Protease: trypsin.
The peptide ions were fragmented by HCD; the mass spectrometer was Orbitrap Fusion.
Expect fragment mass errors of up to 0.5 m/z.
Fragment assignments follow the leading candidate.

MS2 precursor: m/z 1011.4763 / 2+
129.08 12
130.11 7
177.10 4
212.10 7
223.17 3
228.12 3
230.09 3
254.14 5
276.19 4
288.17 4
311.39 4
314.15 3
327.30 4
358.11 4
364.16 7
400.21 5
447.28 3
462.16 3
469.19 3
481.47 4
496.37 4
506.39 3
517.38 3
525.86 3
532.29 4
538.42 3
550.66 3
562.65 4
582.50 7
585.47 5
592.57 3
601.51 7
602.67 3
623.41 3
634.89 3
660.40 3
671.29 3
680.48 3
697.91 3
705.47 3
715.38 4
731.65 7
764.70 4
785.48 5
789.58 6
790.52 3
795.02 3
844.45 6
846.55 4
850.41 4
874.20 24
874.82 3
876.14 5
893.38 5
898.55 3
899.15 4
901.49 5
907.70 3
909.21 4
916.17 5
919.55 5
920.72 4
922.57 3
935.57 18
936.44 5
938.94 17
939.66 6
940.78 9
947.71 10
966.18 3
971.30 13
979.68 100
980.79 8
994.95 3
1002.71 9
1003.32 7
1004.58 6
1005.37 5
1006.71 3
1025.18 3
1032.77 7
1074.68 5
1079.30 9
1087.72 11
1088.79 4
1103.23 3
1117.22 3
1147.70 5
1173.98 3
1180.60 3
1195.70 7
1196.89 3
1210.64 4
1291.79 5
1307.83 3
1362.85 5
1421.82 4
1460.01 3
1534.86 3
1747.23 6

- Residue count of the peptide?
  Residue count: 18.

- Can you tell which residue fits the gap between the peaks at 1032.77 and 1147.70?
  The gap comes to 114.93. The residue that fits is aspartate (D), residue mass 115.03.

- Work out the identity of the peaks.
  y7 at 731.65, y8 +D at 846.55, y10 +SV at 1032.77, y11 +D at 1147.70, y12 +C[Carbamidomethyl] at 1307.83, y13 +N at 1421.82, y14 +L at 1534.86, y16²⁺ +PD at 874.20, y17²⁺ +M[Oxidation] at 947.71, b2 +KM[Oxidation] at 276.19, b5 +PDL at 601.51, b6 +N at 715.38, b11 at 1291.79, b12 +A at 1362.85, prec-H2O²⁺ at 1002.71, b5 M+1 at 602.67

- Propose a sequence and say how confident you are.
  KM[Oxidation]PDLNC[Carbamidomethyl]DSVDAAVAMIR (near certain, 99%)

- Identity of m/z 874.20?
  The ion observed at m/z 874.20 is y16²⁺. It represents the last 16 residues (PDLNCDSVDAAVAMIR), charge 2+.